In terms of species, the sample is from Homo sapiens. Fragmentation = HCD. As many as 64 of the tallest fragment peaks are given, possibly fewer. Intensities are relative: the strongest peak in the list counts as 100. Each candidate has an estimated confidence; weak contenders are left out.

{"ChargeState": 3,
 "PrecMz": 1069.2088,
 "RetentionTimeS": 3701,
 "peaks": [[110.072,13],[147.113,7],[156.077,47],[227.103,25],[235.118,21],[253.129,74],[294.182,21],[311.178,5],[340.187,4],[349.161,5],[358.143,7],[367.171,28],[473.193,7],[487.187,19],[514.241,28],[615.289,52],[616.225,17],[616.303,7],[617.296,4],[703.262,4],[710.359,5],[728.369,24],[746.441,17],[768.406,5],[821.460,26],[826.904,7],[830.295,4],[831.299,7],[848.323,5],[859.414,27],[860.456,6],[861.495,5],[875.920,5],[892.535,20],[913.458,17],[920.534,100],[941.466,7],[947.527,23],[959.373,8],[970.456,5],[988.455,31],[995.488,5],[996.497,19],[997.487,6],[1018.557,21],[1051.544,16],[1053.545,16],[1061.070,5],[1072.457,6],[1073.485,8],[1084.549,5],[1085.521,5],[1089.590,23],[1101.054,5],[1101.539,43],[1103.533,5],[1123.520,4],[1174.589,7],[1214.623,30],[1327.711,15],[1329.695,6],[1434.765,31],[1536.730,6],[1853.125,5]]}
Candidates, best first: {"GPRPVQSVVPEMEESGAQLLLEMLTFNPH": "99%"}
Mods: none
Elemental formula: C141H225N37O44S2
Precursor error: +3.1 ppm
Bonds covered: 14 of 28
Protein match: Cyclin-dependent kinase 4 (CDK4, P11802)
Position in protein: 253-281
Species: Homo sapiens
Observed mass: 3204.605 Da
Order not fixed by the main ion series: G1-V8, P10-A17
Fragment matches:
920.53,b(9)
253.13,y(2)
615.29,y(5)
156.08,y(1)
1101.54,y(9)
988.46,y(8)
1214.62,y(10)
514.24,y(4)
367.17,y(3)
859.41,y(7)
821.46,b(8)
227.10,int PE
728.37,y(6)
235.12,y(2)-H2O
892.54,a(9)
487.19,int PEME
996.50,b(19)^2
616.23,int PEMEE
1327.71,y(11)
110.07,imm(H)
358.14,int PEM
875.92,b(17)^2
710.36,y(6)-H2O
349.16,y(3)-H2O
703.26,int PEMEES